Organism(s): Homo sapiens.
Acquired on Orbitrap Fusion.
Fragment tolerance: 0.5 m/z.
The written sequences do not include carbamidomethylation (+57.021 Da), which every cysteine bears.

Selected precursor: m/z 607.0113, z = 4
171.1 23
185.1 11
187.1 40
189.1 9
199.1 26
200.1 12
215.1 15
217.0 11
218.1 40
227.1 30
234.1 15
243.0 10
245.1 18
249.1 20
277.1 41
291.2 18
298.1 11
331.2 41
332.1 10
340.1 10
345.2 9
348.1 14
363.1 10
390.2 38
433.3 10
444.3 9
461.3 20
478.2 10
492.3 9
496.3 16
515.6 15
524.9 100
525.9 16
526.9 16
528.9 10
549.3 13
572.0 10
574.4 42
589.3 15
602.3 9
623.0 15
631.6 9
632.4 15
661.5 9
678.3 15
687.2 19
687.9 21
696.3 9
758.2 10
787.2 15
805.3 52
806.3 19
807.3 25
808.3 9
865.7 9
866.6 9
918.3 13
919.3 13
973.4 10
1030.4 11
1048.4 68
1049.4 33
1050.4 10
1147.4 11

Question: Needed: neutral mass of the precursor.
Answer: Computed: 2424.016 Da. Method: (m/z − 1.00728) × 4.

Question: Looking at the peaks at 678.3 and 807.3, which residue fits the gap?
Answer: The match is glutamate (E): gap 129.0, residue mass 129.0.

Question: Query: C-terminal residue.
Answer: K, lysine.

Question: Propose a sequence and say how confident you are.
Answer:
1. ESEDK(+8.01)PEIEDVGS(+79.97)DEEEEK(+8.01)K(+8.01), near certain

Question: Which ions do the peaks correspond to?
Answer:
ion	m/z
y9-H3PO4^2	524.9
y9-H3PO4 or b9-NH3	1048.4
b7-H2O	805.3
y10-H3PO4^2	574.4
b2-H2O	199.1
y6	807.3
b4	461.3
b7-H2O iso1	806.3
y2	291.2
y5	678.3
y4	549.3
b8-NH3	919.3
b8-H2O	918.3
b2	217.0
a2	189.1
y12-H3PO4^2	696.3
y6 iso1	808.3

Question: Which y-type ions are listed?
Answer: y2, y4, y5 and y6.